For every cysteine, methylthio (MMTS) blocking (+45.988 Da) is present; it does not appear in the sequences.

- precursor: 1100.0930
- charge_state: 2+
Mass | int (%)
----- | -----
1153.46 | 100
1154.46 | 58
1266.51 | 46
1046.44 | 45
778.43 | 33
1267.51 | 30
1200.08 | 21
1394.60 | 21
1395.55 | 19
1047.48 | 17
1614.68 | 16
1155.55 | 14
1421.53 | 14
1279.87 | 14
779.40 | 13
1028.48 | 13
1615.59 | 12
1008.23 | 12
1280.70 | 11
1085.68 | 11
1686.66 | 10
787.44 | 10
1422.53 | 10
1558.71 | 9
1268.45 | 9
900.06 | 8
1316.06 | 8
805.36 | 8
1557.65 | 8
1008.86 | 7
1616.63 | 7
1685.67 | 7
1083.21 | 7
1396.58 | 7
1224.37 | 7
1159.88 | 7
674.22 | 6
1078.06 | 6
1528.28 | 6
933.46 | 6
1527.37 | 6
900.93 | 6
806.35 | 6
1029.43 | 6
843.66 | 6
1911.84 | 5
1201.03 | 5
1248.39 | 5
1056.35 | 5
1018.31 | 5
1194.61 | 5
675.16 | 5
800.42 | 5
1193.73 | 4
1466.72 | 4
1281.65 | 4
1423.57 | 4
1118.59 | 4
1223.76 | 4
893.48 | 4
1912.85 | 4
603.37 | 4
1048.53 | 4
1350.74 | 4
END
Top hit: ALSELAGYKLPYDTLFEIR
Assignment confidence: 99%
Chemical formula: C103H159N23O30
Intensity explained: 63%
Bond coverage: 12 of 18
Protein: NADH-ubiquinone oxidoreductase 75 kDa subunit, mitochondrial (BEMITA_LOCUS10417, A0A9P0AHB5)
Stretches of unproven order: A1-L2, S3-E4, T14-E17, I18-R19
Annotation: 778.43 = y6; 805.36 = b8; 893.48 = y7; 900.06 = y15^2; 933.46 = b9; 1008.23 = y17^2; 1028.48 = b10-18; 1046.44 = b10; 1047.48 = b10+i; 1056.35 = y8; 1153.46 = y9; 1154.46 = y9+i; 1266.51 = y10; 1267.51 = y10+i; 1394.60 = y11; 1395.55 = y11+i; 1421.53 = b13; 1422.53 = b13+i; 1557.65 = y12; 1614.68 = y13; 1615.59 = y13+i; 1685.67 = y14; 1911.84 = b17; 1912.85 = b17+i

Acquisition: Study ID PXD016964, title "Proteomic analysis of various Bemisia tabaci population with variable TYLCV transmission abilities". The sample originates from Bemisia tabaci. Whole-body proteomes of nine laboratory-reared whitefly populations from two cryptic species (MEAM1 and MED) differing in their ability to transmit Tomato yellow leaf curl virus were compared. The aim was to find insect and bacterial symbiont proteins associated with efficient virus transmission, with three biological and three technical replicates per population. Conditions of this sample: material: whole adult insects; medium: cotton seedlings. Proteins were subjected to digestion with trypsin. Analysis was carried out on LTQ Orbitrap Velos. Fragment masses are of low resolution, good to about 0.5 m/z.